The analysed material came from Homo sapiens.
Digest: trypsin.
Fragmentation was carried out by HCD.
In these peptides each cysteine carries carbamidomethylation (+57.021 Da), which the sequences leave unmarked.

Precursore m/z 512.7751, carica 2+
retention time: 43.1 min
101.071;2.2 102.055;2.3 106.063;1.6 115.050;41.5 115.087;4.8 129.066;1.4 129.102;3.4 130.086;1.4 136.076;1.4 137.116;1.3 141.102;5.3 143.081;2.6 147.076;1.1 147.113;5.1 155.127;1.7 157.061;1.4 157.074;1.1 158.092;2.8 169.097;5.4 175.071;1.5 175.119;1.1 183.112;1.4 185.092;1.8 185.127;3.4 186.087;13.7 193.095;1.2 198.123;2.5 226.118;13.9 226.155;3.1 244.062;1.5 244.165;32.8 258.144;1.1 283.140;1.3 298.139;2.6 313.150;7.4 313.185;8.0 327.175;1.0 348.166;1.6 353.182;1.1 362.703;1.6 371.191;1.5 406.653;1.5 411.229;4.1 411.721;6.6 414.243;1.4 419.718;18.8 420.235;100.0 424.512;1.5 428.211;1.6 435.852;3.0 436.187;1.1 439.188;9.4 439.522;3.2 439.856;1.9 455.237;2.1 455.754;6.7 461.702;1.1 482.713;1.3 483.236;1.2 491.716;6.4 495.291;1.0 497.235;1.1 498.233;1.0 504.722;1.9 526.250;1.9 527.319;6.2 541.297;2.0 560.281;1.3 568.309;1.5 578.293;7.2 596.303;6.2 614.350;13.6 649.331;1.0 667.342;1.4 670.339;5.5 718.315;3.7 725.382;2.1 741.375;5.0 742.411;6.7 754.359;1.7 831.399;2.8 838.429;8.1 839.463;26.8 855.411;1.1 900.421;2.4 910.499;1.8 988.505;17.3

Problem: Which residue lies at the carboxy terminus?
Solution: Lysine, symbol K.

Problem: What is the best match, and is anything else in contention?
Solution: (+43.01)-AAPQSPSVPK
Est. probability: 0.99

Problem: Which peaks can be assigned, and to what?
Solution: 147.11 y1 | 244.17 y2 | 527.32 y5 | 614.35 y6 | 742.41 y7 | 839.46 y8 | 420.24 y8(2+) | 910.50 y9 | 455.75 y9(2+) | 115.05 b1 | 186.09 b2 | 283.14 b3 | 498.23 b5 | 129.10 y1-H2O | 130.09 y1-NH3 | 226.16 y2-H2O | 725.38 y7-NH3 | 362.70 y7-H2O(2+) | 411.23 y8-H2O(2+) | 411.72 y8-NH3(2+) | 158.09 a2 | 141.10 int(AP-CO) | 169.10 int(AP) | 185.09 int(SP) | 198.12 int(PQ-CO) | 226.12 int(PQ) | 313.15 int(PQS) | 371.19 int(SPSV) | 497.24 int(PQSPS) | 596.30 int(PQSPSV) | 101.07 imm. Q

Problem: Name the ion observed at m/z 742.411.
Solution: For m/z 742.411, the assignment is y7: the last 7 residues (QSPSVPK), charge 1+.

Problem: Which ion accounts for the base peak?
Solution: m/z 420.235 is assigned as y8(2+), that is, the last 8 residues (PQSPSVPK), charge 2+.

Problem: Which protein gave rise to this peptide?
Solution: Nuclear pore complex protein Nup155 (NUP155, O75694), residues 988 to 997.